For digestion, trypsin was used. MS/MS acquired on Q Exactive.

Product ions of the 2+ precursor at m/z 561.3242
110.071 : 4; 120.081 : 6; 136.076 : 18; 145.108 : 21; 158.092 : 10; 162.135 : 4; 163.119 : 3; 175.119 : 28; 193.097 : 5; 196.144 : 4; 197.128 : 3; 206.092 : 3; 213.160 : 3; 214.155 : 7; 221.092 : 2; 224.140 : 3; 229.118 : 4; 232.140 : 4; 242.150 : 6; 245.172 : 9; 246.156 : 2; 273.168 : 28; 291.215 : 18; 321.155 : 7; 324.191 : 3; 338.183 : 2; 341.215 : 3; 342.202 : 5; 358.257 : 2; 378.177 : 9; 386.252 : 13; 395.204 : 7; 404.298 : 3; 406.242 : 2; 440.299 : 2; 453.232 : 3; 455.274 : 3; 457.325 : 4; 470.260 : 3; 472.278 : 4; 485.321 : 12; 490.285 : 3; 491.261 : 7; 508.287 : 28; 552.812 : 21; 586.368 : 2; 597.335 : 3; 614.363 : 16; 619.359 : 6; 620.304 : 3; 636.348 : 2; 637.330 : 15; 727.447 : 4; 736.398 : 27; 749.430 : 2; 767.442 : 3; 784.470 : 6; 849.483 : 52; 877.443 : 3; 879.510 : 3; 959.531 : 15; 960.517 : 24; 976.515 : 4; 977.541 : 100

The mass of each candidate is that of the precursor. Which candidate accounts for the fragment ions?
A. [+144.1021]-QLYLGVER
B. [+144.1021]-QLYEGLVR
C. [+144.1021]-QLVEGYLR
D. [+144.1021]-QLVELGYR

D; [+144.1021]-QLVELGYR. b and y ions that find a matching peak: 5 for A, 5 for B, 9 for C and 13 for D.

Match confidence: 0.99
Assigned peaks: 136.076 = imm(Y), 145.108 = whole tag, 158.092 = y1-17, 175.119 = y1, 193.097 = internal-GY-28, 213.160 = internal-LV, 221.092 = internal-GY, 229.118 = internal-VE, 245.172 = a1, 273.168 = b1, 321.155 = y2-17, 324.191 = internal-LVE-18, 338.183 = y2, 342.202 = internal-LVE, 358.257 = a2, 378.177 = y3-17, 386.252 = b2, 395.204 = y3, 457.325 = a3, 485.321 = b3, 491.261 = y4-17, 508.287 = y4, 552.812 = prec-17^2, 586.368 = a4, 597.335 = b4-17, 614.363 = b4, 620.304 = y5-17, 637.330 = y5, 727.447 = b5, 736.398 = y6, 767.442 = b6-17, 784.470 = b6, 849.483 = y7